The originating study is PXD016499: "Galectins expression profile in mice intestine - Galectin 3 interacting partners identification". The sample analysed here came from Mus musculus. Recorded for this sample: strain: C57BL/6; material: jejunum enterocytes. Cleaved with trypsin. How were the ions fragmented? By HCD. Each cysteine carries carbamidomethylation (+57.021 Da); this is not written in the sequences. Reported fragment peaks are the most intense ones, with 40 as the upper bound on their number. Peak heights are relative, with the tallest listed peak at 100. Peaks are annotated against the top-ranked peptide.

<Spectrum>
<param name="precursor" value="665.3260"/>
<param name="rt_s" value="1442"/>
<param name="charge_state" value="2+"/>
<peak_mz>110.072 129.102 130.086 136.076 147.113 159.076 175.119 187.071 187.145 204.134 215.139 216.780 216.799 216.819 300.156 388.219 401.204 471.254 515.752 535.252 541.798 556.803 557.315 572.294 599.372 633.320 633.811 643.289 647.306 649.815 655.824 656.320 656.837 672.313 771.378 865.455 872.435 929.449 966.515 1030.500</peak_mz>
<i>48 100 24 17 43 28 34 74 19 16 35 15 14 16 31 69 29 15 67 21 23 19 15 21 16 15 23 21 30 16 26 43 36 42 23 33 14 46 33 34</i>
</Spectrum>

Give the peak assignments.
129.102 -> y1-H2O, 187.071 -> b2, 388.219 -> y4, 515.752 -> y10(2+), 110.072 -> imm H, 929.449 -> y9, 656.320 -> precursor-H2O(2+), 147.113 -> y1, 672.313 -> y6, 215.139 -> int(IT), 1030.500 -> y10, 865.455 -> y9-CH4SO, 300.156 -> b3, 401.204 -> b4, 159.076 -> a2, 130.086 -> y1-NH3, 771.378 -> y7, 572.294 -> y11(2+), 535.252 -> y5, 187.145 -> int(IT-CO), 204.134 -> y2, 471.254 -> y5-CH4SO, 872.435 -> y8

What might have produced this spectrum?
GEITGTVHM(ox)PSGK
Reliability: high